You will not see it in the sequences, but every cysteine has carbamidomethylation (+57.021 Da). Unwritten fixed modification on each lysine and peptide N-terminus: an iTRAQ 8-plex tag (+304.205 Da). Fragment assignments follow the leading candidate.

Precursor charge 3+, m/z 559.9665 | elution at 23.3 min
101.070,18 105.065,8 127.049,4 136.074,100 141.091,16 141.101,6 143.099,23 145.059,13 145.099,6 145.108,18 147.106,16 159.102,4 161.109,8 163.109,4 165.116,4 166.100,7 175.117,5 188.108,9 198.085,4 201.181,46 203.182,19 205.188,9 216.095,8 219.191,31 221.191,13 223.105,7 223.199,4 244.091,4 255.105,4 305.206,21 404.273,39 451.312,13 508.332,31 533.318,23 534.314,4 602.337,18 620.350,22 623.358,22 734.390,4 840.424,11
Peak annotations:
451.312 y1 +K
508.332 y2 +G
623.358 y3 +D
404.273 b1 +V
533.318 b2 +E
620.350 b3 +S
840.424 b5 +YG
734.390 y4-NH3
602.337 b3-H2O
101.070 Imm-Q
136.074 Imm-Y
Proposed peptides: {"VESYGSQDGK": 0.99}
Mods: only the fixed ones
Monoisotopic mass: 1676.8831 Da
Precursor error: -3.2 ppm
Share of listed intensity explained: 48%
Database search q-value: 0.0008
Observed mass: 1676.878 Da
Order not fixed by the main ion series: Y4-G5, S6-Q7

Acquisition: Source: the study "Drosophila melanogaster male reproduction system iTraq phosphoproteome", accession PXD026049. Species sampled: Drosophila melanogaster. Conditions of this sample: material: male reproductive system (testis, accessory gland, ejaculatory duct, ejaculatory bulb); extract: TiO2 phosphopeptide enrichment; mixed conditions: Wolbachia wMel-infected and uninfected males, 3 replicates each. Proteins were digested with trypsin. Spectra were acquired by HCD fragmentation; the instrument was Q Exactive HF.